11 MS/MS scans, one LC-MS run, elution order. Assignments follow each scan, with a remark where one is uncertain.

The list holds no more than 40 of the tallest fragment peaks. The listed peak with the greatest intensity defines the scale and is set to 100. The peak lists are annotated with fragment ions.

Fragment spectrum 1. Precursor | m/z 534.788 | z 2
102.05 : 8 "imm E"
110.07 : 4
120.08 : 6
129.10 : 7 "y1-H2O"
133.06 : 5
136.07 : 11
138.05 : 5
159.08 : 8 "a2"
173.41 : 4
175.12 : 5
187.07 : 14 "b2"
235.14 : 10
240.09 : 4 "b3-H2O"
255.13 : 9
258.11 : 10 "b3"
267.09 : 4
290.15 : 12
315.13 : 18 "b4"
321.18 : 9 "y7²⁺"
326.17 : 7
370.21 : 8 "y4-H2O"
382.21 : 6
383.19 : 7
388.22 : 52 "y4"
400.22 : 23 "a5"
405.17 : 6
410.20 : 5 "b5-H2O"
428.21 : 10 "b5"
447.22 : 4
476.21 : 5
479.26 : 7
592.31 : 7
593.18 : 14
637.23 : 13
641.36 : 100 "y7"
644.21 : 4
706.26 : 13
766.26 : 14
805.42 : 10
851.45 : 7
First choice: GEAGIPGVP[+15.9949]GAK - 0.35

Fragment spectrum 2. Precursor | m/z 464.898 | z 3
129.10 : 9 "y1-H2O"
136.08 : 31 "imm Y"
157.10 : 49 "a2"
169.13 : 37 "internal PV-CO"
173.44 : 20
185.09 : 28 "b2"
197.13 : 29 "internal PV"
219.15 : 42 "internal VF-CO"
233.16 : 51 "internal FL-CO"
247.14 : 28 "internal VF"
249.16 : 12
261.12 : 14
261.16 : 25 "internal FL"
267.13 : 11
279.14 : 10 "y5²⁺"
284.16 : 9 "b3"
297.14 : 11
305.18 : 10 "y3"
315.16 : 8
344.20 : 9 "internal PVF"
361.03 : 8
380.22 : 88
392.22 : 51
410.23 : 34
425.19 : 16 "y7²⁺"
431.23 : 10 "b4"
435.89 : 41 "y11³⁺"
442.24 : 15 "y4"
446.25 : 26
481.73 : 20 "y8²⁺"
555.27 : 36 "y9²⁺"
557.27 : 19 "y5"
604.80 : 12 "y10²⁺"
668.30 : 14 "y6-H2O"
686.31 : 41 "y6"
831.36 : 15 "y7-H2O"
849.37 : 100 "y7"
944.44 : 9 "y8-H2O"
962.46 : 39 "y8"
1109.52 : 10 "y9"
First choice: SPVFLYEDHTGK - 0.99
Cleavages seen: 9 of 11

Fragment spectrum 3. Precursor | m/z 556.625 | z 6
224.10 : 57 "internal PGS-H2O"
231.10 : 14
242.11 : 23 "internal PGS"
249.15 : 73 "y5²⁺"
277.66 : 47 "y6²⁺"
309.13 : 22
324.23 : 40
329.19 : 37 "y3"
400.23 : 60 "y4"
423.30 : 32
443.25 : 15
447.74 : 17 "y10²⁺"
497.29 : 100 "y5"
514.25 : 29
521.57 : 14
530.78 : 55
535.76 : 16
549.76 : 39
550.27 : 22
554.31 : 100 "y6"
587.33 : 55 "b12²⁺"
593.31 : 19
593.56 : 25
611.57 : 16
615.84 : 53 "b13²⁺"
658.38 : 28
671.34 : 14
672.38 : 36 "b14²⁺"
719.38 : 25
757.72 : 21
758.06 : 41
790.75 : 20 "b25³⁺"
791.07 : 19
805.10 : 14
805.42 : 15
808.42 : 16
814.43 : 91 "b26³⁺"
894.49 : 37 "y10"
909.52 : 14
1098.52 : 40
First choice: GLPGLKGHN[+0.9840]GLQGLPGIAGHHGDQGAPGSVGPAGPR - 0.75

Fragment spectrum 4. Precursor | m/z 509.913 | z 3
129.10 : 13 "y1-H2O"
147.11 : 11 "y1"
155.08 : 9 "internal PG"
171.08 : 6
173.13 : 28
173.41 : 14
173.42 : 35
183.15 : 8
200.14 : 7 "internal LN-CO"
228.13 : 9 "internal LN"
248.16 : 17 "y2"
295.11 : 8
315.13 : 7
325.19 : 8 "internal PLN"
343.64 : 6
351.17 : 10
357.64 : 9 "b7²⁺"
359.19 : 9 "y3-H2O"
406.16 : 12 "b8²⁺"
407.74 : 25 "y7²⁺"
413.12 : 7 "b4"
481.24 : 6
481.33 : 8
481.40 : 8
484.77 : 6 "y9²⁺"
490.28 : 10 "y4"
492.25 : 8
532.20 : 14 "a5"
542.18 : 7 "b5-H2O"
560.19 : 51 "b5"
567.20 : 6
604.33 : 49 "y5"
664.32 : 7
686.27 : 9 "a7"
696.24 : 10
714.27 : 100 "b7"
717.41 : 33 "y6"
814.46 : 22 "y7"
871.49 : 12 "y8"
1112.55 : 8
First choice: C[+58.0055]GHGFPGPLNIETK - 0.99
Cleavages seen: 9 of 13; Termini: one end was not made by the enzyme

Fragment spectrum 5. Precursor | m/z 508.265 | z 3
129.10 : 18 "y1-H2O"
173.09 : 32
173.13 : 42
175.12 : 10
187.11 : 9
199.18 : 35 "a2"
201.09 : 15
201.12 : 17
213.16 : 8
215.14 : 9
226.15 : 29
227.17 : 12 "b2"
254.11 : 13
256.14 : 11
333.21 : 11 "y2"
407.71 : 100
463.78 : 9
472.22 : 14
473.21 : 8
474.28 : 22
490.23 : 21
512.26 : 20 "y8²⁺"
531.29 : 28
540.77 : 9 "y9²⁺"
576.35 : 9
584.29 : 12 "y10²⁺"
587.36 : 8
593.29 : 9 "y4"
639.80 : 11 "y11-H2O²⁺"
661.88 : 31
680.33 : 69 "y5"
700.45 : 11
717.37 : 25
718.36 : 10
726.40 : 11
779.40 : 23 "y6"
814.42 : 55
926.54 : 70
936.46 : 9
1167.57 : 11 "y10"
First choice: ILESGPFVSC[+58.0055]VK[+58.0055]K - 0.70

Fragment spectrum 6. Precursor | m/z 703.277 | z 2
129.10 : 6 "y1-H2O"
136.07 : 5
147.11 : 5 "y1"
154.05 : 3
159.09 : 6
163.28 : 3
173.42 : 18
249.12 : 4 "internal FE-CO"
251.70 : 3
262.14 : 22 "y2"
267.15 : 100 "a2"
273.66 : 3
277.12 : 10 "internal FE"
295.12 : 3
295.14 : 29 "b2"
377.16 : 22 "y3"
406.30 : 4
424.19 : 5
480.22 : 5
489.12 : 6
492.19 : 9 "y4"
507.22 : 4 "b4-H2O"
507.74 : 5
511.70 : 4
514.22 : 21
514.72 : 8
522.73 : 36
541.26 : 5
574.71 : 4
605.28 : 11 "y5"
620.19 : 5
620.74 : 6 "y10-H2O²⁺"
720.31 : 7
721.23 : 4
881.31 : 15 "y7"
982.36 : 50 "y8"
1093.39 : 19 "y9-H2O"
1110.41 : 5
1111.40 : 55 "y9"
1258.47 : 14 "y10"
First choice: FFETC[+58.0055]DLDN[+0.9840]DK - 0.99
Cleavages seen: 9 of 10

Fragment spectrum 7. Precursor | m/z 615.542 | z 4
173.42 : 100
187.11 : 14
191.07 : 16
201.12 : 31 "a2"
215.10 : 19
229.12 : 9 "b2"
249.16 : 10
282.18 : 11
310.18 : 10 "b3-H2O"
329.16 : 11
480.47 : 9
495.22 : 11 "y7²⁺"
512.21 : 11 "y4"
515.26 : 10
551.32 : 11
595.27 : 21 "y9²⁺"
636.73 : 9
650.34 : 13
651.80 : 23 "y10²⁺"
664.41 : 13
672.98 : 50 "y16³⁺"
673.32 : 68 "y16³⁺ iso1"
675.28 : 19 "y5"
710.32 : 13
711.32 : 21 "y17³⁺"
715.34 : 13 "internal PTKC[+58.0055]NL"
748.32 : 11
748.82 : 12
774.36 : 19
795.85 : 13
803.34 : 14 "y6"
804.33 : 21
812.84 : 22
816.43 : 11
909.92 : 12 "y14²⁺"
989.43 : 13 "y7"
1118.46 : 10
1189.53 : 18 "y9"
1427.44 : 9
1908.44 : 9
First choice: EVVDPTKC[+58.0055]NLLAEK[+58.0055]QYGFC[+58.0055]K - 0.75

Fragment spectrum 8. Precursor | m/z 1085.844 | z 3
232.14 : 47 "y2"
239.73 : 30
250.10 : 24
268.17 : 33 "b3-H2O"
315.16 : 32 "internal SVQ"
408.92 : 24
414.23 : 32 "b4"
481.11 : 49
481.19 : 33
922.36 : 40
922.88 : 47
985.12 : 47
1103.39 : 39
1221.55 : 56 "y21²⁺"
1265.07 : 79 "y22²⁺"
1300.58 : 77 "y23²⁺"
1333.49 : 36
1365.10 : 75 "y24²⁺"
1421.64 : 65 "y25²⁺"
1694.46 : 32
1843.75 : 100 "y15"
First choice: VSVQLEASPAFLAVPEKEQETYC[+58.0055]IC[+58.0055]GN[+0.9840]GR - 0.90
Cleavages seen: 7 of 28

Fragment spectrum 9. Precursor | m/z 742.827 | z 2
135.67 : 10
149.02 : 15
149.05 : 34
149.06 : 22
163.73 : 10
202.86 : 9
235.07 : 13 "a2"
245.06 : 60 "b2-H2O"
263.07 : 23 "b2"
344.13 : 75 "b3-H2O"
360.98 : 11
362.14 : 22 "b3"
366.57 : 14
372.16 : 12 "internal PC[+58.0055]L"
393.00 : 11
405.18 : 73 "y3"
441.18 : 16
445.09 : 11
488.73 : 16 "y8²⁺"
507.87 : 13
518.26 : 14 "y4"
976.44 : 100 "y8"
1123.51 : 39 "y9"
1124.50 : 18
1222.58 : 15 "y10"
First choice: C[+58.0055]TVFPC[+58.0055]LSIPC[+58.0055]K - 0.90
Cleavages seen: 5 of 11; Termini: one end was not made by the enzyme

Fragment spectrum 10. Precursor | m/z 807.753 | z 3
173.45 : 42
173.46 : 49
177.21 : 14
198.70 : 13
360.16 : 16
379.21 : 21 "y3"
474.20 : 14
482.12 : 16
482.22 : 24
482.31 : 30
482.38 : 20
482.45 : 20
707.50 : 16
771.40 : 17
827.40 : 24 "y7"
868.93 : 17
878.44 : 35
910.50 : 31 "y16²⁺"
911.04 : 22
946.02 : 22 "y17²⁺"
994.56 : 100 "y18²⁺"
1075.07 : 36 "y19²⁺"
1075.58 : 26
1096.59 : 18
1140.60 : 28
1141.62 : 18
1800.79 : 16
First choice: AAEC[+58.0055]PAGFVRPPLIIFSVDGFR isolated at M+1 - 0.90
Cleavages seen: 6 of 21

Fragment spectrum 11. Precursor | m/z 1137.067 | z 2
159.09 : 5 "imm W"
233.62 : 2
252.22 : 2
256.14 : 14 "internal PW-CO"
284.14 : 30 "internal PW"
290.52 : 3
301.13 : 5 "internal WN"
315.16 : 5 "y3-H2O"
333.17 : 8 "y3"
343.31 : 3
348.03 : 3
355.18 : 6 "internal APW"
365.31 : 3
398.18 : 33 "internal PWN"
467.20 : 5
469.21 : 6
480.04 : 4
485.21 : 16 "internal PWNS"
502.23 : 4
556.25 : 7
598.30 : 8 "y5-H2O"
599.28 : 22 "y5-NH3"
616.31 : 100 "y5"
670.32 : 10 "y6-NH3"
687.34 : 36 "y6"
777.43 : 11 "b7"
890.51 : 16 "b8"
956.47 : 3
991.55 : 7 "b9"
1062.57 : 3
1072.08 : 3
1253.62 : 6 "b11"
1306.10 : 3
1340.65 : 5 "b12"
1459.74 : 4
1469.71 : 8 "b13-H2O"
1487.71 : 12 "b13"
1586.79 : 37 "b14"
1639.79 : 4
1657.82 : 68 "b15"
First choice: LQDGLLHITTC[+58.0055]SFVAPWNSL - 0.90
Cleavages seen: 9 of 19; Termini: one end was not made by the enzyme

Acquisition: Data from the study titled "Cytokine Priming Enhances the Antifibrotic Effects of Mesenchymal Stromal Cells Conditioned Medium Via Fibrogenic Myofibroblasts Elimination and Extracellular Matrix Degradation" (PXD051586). The sample originates from Homo sapiens. The study tests whether conditioned medium from human adipose-derived mesenchymal stromal cells promotes fibrosis resolution in vitro, and whether cytokine priming of the cells enhances this effect. The secreted proteome of resting and cytokine-primed stromal cell conditioned medium from four donors was profiled by label-free LC-MS/MS. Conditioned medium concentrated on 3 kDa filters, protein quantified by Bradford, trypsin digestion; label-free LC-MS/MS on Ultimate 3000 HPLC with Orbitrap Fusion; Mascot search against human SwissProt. Conditions of this sample: strain: adipose-derived mesenchymal stromal cells; material: conditioned medium; treatment: none (resting); extract: proteins retained on 3 kDa filter. Cleavage enzyme: trypsin. Instrument: Orbitrap Fusion.